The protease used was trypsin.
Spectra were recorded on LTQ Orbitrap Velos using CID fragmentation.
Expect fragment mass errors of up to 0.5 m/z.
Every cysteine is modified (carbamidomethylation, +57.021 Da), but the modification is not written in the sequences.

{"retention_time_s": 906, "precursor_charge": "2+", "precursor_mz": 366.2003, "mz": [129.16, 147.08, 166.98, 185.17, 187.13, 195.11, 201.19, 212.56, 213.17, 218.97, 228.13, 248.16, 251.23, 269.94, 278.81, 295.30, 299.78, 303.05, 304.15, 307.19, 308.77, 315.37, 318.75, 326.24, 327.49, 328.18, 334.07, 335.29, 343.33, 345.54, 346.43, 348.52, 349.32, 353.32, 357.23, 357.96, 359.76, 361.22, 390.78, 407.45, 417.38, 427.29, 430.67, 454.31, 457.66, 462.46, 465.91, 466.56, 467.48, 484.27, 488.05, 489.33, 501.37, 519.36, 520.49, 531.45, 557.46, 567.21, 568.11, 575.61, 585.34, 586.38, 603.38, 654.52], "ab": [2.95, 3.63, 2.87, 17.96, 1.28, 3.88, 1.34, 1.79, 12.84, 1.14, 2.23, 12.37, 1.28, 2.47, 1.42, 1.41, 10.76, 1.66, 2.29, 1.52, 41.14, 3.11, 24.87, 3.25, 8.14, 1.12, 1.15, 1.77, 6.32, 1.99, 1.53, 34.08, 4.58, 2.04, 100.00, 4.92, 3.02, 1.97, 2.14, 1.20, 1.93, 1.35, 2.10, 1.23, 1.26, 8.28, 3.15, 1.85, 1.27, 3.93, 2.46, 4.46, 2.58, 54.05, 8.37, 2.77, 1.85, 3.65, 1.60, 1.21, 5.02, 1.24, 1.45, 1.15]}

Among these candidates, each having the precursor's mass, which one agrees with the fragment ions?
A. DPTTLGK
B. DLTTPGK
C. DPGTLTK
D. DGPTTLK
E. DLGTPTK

Final answer: C, DPGTLTK.

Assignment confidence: 99%
Interpreted peaks:
- 357.23: parent-H2O²⁺
- 519.36: y5
- 308.77: y6²⁺
- 185.17: a2
- 213.17: b2
- 248.16: y2
- 299.78: y6-H2O²⁺
- 520.49: y5 iso1
- 462.46: y4
- 585.34: b6
- 484.27: b5
- 195.11: b2-H2O
- 147.08: y1
- 129.16: y1-H2O
- 501.37: y5-H2O
- 353.32: b4-H2O
- 586.38: b6 iso1